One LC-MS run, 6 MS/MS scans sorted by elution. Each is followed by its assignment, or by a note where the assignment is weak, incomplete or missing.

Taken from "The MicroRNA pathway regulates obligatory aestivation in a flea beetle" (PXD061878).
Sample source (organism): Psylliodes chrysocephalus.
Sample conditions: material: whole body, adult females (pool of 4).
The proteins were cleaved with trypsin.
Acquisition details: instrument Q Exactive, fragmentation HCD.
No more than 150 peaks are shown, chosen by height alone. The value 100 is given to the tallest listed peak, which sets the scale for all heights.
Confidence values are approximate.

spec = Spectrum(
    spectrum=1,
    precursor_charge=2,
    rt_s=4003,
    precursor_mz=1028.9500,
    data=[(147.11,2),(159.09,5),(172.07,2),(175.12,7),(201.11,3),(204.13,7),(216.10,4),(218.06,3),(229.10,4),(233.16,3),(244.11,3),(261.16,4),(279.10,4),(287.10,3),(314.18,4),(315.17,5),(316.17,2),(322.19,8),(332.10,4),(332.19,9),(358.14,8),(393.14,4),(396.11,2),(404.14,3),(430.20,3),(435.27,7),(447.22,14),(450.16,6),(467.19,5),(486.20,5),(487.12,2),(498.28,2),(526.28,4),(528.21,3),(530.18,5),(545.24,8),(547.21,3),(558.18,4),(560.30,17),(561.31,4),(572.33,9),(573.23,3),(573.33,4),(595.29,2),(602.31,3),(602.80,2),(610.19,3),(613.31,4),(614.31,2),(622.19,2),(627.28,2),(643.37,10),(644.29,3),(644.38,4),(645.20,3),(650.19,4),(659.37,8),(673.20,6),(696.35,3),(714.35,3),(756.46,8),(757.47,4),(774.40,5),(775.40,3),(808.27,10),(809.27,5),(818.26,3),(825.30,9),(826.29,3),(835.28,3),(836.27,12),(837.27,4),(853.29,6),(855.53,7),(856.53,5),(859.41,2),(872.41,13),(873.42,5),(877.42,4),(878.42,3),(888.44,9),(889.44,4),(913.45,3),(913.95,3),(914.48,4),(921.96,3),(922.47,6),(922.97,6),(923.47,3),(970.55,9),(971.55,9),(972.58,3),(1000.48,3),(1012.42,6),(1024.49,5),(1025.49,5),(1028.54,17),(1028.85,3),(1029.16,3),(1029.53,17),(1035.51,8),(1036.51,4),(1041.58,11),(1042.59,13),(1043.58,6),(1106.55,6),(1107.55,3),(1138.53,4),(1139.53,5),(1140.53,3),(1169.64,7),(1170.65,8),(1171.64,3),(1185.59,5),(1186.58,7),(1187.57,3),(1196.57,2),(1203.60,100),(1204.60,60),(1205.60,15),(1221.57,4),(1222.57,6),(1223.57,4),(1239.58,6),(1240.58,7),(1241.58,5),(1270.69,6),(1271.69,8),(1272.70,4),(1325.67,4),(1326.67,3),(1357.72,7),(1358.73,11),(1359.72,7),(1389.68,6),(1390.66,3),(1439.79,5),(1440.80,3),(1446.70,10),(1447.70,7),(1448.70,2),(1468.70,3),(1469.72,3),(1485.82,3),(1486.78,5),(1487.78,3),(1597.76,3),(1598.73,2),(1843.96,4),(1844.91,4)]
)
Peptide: YDNGC[Carbamidomethyl]GWPAFNDVLDQGK at M+1, 0.99
Theoretical neutral mass: 2054.8792 Da; Observed mass: 2055.885 Da (M+1 peak)
Peaks accounted for: 147.11 y1, 159.09 immonium W, 172.07 int(NG), 204.13 y2, 218.06 int(GC[Carbamidomethyl]), 244.11 int(GW), 279.10 b2, 287.10 int(DNG), 314.18 y3-H2O, 315.17 y3-NH3, 316.17 int(PAF), 332.10 int(NGC[Carbamidomethyl]), 332.19 y3, 393.14 b3, 404.14 int(C[Carbamidomethyl]GW), 430.20 int(PAFN), 447.22 y4, 450.16 b4, 545.24 int(PAFND), 560.30 y5, 561.31 y5 iso1, 610.19 b5, 650.19 b6-NH3, 659.37 y6, 774.40 y7, 775.40 y7 iso1, 825.30 a7, 835.28 b7-H2O, 836.27 b7-NH3, 837.27 b7-NH3 iso1, 853.29 b7, 888.44 y8, 889.44 y8 iso1, 1035.51 y9, 1036.51 y9 iso1, 1106.55 y10, 1107.55 y10 iso1, 1185.59 y11-H2O, 1186.58 y11-NH3, 1203.60 y11, 1204.60 y11 iso1, 1205.60 y11 iso2, 1389.68 y12, 1446.70 y13, 1447.70 y13 iso1, 1448.70 y13 iso2

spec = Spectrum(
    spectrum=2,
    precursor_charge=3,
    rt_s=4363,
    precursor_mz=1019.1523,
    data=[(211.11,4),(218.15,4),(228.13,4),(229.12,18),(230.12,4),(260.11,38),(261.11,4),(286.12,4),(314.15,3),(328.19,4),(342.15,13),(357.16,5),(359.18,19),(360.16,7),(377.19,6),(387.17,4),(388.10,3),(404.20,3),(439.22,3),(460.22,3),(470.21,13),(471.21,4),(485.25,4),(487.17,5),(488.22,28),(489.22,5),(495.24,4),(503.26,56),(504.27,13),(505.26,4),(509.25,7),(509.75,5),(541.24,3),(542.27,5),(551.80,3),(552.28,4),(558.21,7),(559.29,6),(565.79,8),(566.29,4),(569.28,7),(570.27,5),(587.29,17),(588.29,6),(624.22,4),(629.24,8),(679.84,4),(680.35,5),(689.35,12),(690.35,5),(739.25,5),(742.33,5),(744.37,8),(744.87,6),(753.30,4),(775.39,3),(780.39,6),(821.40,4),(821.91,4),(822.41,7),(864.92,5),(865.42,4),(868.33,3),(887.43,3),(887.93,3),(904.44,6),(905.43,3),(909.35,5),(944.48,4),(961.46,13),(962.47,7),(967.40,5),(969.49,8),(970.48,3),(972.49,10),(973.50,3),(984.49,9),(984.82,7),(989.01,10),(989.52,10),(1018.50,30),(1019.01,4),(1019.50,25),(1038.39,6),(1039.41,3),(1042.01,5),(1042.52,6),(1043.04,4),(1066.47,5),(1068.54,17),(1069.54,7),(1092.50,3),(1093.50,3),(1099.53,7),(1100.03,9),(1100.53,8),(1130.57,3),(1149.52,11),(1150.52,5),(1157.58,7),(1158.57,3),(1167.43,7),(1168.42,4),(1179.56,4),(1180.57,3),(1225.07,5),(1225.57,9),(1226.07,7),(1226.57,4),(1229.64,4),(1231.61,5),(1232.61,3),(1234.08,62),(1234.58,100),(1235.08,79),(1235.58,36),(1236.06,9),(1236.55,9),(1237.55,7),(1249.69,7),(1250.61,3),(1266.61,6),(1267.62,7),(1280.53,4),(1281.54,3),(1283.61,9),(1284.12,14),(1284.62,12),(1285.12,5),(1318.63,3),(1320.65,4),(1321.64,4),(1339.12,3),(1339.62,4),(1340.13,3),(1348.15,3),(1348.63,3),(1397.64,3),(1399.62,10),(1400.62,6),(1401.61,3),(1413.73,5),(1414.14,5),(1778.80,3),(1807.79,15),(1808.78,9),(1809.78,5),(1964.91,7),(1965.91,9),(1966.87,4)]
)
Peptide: EVMQVPGDDRPIAFVYSGMGSQWPGMAK at M+2, 0.99
Theoretical neutral mass: 3052.4245 Da; Observed mass: 3054.435 Da (M+2 peak)
Peaks accounted for: 211.11 b2-H2O, 218.15 y2, 228.13 int(QV), 229.12 b2, 230.12 b2 iso1, 260.11 int(MQ), 261.11 int(MQ) iso1, 286.12 int(PGM), 342.15 b3-H2O, 357.16 int(PGMA), 359.18 int(VMQ), 360.16 b3, 460.22 a4, 470.21 b4-H2O, 488.22 b4, 489.22 b4 iso1, 503.26 y5, 504.27 y5 iso1, 559.29 a5, 569.28 b5-H2O, 587.29 b5, 588.29 b5 iso1, 689.35 y6, 690.35 y6 iso1, 904.44 y8, 905.43 y8 iso1, 961.46 y9, 962.47 y9 iso1, 1042.01 y19++, 1042.52 y19++ iso1, 1092.50 y10, 1093.50 y10 iso1, 1099.53 y20++, 1100.03 y20++ iso1, 1100.53 y20++ iso2, 1149.52 y11, 1150.52 y11 iso1, 1225.07 y23-H2O++, 1225.57 y23-NH3++, 1226.07 y23-NH3++ iso1, 1226.57 y23-NH3++ iso2, 1234.08 y23++, 1234.58 y23++ iso1, 1235.08 y23++ iso2, 1235.58 y23++ iso3, 1236.55 y12, 1237.55 y12 iso1, 1283.61 y24++, 1284.12 y24++ iso1, 1284.62 y24++ iso2, 1285.12 y24++ iso3, 1399.62 y13, 1400.62 y13 iso1

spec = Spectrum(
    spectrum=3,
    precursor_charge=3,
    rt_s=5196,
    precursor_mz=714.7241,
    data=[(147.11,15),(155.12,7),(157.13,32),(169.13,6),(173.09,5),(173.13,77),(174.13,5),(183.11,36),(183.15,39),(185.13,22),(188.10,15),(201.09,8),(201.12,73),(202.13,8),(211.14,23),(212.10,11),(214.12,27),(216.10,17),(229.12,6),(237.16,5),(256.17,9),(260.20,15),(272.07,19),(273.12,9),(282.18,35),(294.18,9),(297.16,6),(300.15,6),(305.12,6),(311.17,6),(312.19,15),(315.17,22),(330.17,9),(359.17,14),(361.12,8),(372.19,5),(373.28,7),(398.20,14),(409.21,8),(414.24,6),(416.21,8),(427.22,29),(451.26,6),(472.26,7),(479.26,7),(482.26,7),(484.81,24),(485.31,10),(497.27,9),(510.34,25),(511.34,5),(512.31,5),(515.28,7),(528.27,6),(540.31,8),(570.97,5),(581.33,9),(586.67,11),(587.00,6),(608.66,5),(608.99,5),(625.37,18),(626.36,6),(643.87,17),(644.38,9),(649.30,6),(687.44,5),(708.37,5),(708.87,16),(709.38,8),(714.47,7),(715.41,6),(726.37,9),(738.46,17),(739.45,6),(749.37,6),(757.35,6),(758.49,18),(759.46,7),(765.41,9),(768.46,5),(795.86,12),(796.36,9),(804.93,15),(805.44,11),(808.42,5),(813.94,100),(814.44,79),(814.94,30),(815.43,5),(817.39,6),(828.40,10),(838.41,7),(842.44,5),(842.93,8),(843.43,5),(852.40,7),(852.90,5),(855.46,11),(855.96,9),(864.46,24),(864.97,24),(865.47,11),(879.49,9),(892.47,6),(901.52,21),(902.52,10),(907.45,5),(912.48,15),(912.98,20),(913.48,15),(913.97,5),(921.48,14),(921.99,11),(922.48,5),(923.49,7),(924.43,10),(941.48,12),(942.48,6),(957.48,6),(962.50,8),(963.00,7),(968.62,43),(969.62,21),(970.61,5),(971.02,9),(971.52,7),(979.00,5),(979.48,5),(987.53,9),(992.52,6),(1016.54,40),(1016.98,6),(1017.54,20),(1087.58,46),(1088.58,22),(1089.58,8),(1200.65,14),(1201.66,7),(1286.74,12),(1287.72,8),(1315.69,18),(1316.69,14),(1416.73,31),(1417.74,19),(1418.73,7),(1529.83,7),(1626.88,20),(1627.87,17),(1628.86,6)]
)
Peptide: VTVNTPLTDLADYLDHLLK at M+1, 0.99
Theoretical neutral mass: 2140.1416 Da; Observed mass: 2141.150 Da (M+1 peak)
Peaks accounted for: 147.11 y1, 157.13 int(LA-CO), 173.13 a2, 174.13 a2 iso1, 183.11 b2-H2O, 183.15 int(PL-CO), 185.13 int(LA), 188.10 int(NT-CO), 201.12 b2, 202.13 b2 iso1, 211.14 int(PL), 214.12 int(VN), 216.10 int(NT), 229.12 int(DL), 260.20 y2, 282.18 b3-H2O, 294.18 int(TPL-H2O), 297.16 int(TVN-H2O), 300.15 int(DLA), 312.19 int(TPL), 315.17 int(TVN), 330.17 int(LTD), 373.28 y3, 414.24 b4, 416.21 int(TVNT), 427.22 int(PLTD), 451.26 y7++, 479.26 int(LDHL), 497.27 b5-H2O, 510.34 y4, 511.34 y4 iso1, 515.28 b5, 540.31 int(PLTDL), 625.37 y5, 708.37 precursor-H2O+++, 708.87 y12++, 709.38 y12++ iso1, 738.46 y6, 765.41 y13++, 804.93 y14-H2O++, 805.44 y14-H2O++ iso1, 813.94 y14++, 814.44 y14++ iso1, 814.94 y14++ iso2, 855.46 y15-H2O++, 855.96 y15-H2O++ iso1, 864.46 y15++, 864.97 y15++ iso1, 865.47 y15++ iso2, 901.52 y7, 902.52 y7 iso1, 912.48 y16-H2O++, 912.98 y16-NH3++, 913.48 y16-NH3++ iso1, 921.48 y16++, 921.99 y16++ iso1, 922.48 y16++ iso2, 923.49 b9-H2O, 941.48 b9, 942.48 b9 iso1, 962.50 y17-NH3++, 963.00 y17-NH3++ iso1, 971.02 y17++, 971.52 y17++ iso1, 1016.54 y8, 1017.54 y8 iso1, 1087.58 y9, 1088.58 y9 iso1, 1089.58 y9 iso2, 1200.65 y10, 1201.66 y10 iso1, 1315.69 y11, 1316.69 y11 iso1, 1416.73 y12, 1417.74 y12 iso1, 1529.83 y13, 1626.88 y14, 1627.87 y14 iso1, 1628.86 y14 iso2

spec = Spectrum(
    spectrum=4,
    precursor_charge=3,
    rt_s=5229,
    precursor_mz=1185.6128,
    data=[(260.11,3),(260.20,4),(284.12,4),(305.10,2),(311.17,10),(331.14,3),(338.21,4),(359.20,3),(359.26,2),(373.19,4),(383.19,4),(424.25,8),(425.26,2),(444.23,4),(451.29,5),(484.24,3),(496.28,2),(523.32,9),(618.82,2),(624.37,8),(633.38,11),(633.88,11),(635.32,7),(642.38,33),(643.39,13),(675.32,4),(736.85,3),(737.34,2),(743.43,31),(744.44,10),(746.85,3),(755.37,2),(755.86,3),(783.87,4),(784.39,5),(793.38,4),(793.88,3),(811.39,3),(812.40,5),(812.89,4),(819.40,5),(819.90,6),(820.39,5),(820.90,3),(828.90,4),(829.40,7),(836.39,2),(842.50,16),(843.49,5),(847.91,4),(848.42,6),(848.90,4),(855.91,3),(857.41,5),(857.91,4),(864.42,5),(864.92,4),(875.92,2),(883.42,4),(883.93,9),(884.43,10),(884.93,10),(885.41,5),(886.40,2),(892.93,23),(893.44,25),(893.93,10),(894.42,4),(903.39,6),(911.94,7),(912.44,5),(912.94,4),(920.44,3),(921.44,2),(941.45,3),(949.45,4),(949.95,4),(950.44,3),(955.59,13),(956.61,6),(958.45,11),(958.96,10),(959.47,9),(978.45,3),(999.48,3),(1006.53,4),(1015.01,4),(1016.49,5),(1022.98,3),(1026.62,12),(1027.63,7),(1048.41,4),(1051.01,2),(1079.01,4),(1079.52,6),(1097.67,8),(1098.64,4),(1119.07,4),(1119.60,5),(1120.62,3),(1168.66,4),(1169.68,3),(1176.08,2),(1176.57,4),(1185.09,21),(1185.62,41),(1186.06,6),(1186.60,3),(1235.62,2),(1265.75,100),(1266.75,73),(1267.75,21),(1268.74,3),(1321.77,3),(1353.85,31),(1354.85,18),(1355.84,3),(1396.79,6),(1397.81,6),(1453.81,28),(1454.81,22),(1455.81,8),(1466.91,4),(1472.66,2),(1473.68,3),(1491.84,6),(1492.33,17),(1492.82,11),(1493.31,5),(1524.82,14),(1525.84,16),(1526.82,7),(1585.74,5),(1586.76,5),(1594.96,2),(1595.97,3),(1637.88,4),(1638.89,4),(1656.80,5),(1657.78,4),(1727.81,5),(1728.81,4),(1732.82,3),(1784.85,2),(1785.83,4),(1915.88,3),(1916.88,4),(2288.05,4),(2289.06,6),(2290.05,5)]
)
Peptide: FADENGYNHPLTLLAAGMIAGMPAAALVTPADVIK at M+2, 0.99
Theoretical neutral mass: 3551.8156 Da; Observed mass: 3553.817 Da (M+2 peak)
Peaks accounted for: 260.11 int(AGM), 260.20 y2, 284.12 int(PAD), 311.17 int(PAAA), 331.14 int(AAGM), 359.26 y3, 373.19 int(AGMI), 383.19 int(PADV), 424.25 int(PAAAL), 425.26 int(PAAAL) iso1, 496.28 int(PADVI), 523.32 int(PAAALV), 624.37 y6-H2O, 633.38 y13++, 633.88 y13++ iso1, 642.38 y6, 643.39 y6 iso1, 736.85 b13++, 743.43 y7, 744.44 y7 iso1, 784.39 b14-H2O++, 793.38 b14++, 793.88 b14++ iso1, 819.90 b15-H2O++, 828.90 b15++, 829.40 b15++ iso1, 842.50 y8, 855.91 b16-NH3++, 864.42 b16++, 864.92 b16++ iso1, 883.93 b17-H2O++, 884.43 b17-H2O++ iso1, 884.93 b17-H2O++ iso2, 892.93 b17++, 893.44 b17++ iso1, 893.93 b17++ iso2, 894.42 b17++ iso3, 949.45 b18-H2O++, 949.95 b18-H2O++ iso1, 955.59 y9, 958.45 b18++, 958.96 b18++ iso1, 1015.01 b19++, 1026.62 y10, 1027.63 y10 iso1, 1048.41 b9, 1079.01 b21++, 1079.52 b21++ iso1, 1097.67 y11, 1265.75 y13, 1266.75 y13 iso1, 1267.75 y13 iso2, 1396.79 y14, 1453.81 y15, 1454.81 y15 iso1, 1455.81 y15 iso2, 1472.66 b13, 1473.68 b13 iso1, 1524.82 y16, 1525.84 y16 iso1, 1585.74 b14, 1656.80 b15, 1727.81 b16, 1728.81 b16 iso1, 1784.85 b17, 1915.88 b18, 1916.88 b18 iso1, 2288.05 b22, 2289.06 b22 iso1, 2290.05 b22 iso2

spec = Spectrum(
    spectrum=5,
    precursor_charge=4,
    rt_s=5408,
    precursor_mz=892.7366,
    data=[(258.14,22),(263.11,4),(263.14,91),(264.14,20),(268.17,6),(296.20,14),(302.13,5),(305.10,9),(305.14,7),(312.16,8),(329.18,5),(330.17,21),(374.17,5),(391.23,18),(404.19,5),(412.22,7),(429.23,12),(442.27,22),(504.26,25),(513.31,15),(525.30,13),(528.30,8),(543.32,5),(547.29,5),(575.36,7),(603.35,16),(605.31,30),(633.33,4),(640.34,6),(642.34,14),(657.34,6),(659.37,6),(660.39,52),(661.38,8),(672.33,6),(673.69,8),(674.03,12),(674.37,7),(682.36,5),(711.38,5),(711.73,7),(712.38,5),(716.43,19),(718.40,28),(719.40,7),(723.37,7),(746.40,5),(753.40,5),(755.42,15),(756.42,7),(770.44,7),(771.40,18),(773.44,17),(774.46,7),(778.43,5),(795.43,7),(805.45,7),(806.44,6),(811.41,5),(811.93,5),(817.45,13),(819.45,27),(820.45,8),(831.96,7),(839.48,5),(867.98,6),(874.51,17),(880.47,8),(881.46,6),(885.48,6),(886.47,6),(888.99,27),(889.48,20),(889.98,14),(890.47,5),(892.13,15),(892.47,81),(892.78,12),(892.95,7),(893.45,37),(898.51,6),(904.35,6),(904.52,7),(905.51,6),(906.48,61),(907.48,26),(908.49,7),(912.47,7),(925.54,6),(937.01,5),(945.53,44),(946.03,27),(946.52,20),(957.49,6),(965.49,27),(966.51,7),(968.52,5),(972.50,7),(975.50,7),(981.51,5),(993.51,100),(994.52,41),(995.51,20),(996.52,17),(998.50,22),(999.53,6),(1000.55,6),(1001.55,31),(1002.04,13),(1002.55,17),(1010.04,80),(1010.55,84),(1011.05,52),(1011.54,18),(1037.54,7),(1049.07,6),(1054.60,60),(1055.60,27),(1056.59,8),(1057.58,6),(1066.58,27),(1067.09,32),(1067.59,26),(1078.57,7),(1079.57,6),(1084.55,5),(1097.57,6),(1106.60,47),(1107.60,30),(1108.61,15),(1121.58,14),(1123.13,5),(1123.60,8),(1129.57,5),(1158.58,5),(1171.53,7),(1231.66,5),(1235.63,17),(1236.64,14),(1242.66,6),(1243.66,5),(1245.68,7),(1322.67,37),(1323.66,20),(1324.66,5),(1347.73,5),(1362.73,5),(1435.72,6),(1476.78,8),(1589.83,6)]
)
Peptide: TGVATLNLQRPPVN[Deamidated]SLNLEILSEISSTLTDLEK at M+1, 0.80; or TGVATLNLQRPPVNSLN[Deamidated]LEILSEISSTLTDLEK at M+1, 0.05
Observed mass: 3566.917 Da (M+1 peak)
Peaks accounted for, taking the likeliest candidate: 258.14 b3, 302.13 int(VN[Deamidated]S), 312.16 int(PVN[Deamidated]), 329.18 b4, 330.17 int(LSE), 412.22 b5-H2O, 504.26 y4, 525.30 b6-H2O, 543.32 b6, 605.31 y5, 640.34 b7-NH3, 657.34 b7, 718.40 y6, 719.40 y6 iso1, 753.40 b8-NH3, 770.44 b8, 819.45 y7, 820.45 y7 iso1, 831.96 b16++, 880.47 b9-H2O, 881.46 b9-NH3, 888.99 b17++, 898.51 b9, 906.48 y8, 907.48 y8 iso1, 937.01 b18-NH3++, 945.53 b18++, 946.03 b18++ iso1, 975.50 y9-H2O, 993.51 y9, 994.52 y9 iso1, 1000.55 y18-H2O++, 1001.55 b19-NH3++, 1010.04 b19++, 1010.55 b19++ iso1, 1011.05 b19++ iso2, 1011.54 b19++ iso3, 1054.60 b10, 1055.60 b10 iso1, 1057.58 b20-H2O++, 1066.58 b20++, 1067.09 b20++ iso1, 1067.59 b20++ iso2, 1106.60 y10, 1107.60 y10 iso1, 1108.61 y10 iso2, 1123.13 b21++, 1231.66 b12-NH3, 1235.63 y11, 1236.64 y11 iso1, 1322.67 y12, 1435.72 y13, 1589.83 b30++

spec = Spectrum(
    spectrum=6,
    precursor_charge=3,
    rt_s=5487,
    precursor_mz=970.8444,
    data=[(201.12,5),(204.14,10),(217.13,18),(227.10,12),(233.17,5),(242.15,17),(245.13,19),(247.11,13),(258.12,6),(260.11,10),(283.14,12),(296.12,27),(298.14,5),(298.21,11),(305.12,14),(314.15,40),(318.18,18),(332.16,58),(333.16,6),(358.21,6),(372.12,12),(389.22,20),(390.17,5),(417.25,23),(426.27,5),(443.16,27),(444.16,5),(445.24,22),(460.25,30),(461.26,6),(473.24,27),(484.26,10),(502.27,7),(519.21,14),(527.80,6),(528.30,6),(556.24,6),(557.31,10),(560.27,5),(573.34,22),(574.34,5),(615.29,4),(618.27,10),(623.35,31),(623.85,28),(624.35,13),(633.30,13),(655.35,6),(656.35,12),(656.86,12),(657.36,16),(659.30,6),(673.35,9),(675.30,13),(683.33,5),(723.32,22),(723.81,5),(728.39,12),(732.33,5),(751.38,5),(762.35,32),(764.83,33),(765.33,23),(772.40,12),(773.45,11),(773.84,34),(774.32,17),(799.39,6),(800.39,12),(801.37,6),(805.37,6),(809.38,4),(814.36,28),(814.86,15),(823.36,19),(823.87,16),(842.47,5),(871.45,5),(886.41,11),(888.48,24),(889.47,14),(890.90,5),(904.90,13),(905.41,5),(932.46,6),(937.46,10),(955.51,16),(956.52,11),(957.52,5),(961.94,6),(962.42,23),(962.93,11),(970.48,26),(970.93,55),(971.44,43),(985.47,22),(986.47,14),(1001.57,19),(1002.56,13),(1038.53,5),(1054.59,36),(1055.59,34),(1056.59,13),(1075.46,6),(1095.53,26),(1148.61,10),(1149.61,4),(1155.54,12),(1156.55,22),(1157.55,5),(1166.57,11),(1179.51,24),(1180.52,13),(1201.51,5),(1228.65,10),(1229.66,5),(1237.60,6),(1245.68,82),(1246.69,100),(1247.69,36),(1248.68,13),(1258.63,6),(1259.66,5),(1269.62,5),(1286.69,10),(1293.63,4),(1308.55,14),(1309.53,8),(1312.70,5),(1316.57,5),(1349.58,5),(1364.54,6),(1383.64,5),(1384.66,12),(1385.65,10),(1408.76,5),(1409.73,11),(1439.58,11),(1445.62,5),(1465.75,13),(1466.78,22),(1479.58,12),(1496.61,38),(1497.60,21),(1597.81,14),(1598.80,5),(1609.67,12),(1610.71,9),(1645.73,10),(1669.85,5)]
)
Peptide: AIIQSGSALNVWAMGYPFLDSILAANGK at M+3, 0.99
Theoretical neutral mass: 2906.5001 Da; Observed mass: 2909.511 Da (M+3 peak)
Peaks accounted for: 204.14 y2, 260.11 int(AMG), 298.21 b3, 318.18 y3, 358.21 int(PFL), 389.22 y4, 426.27 b4, 460.25 y5, 461.26 y5 iso1, 473.24 int(PFLD), 560.27 int(PFLDS), 573.34 y6, 574.34 y6 iso1, 623.35 y12++, 623.85 y12++ iso1, 657.36 b7, 673.35 int(PFLDSI), 728.39 b8, 773.45 y8, 871.45 y9-NH3, 888.48 y9, 955.51 b10, 956.52 b10 iso1, 957.52 b10 iso2, 1001.57 y10, 1054.59 b11, 1055.59 b11 iso1, 1148.61 y11, 1149.61 y11 iso1, 1228.65 y12-NH3, 1229.66 y12-NH3 iso1, 1245.68 y12, 1246.69 y12 iso1, 1247.69 y12 iso2, 1408.76 y13, 1409.73 y27-H2O++, 1465.75 y14